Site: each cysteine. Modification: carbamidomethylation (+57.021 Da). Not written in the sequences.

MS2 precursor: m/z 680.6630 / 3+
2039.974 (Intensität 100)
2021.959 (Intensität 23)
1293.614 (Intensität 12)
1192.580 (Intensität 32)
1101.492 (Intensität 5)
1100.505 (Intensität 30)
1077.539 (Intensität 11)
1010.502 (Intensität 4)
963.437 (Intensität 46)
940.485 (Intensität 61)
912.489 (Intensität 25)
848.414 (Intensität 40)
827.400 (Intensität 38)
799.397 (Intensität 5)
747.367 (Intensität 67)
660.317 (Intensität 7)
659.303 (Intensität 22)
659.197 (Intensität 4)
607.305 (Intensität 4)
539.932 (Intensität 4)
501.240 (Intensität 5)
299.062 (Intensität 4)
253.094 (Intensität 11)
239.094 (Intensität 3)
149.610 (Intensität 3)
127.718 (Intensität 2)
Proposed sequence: RASADSAPALHDTPASSTER
Probability correct: 90%
Monoisotopic mass: 2038.9668 Da
Error: +0.2 ppm
Backbone bonds with an ion: 7 of 19
Protein's organism: Trichoplusia ni
Measured neutral mass: 2038.967 Da
Order taken from the database: R1-D5, S6-A7, P8-A9, P14-R20
Assignments: int HD 253.09 | b5+ 501.24 | y11++ 607.31 | b7+ 659.30 | y7+ 747.37 | b9+ 827.40 | y8+ 848.41 | a10+ 912.49 | b10+ 940.49 | y9+ 963.44 | b11+ 1077.54 | y10+ 1100.51 | b12+ 1192.58 | b13+ 1293.61 | precursor+ 2039.97

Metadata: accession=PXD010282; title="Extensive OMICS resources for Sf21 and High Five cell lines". Organisms in this study: Spodoptera frugiperda and Trichoplusia ni. Sample details: strain: High Five; material: cells; extract: tryptic peptides, high pH reversed-phase prefractionated; method: MaxQuant Andromeda peak list, HCD FTMS. Digested with trypsin. These are deconvoluted peaks, so an ion of higher charge, the precursor included, can appear at its 1+ m/z.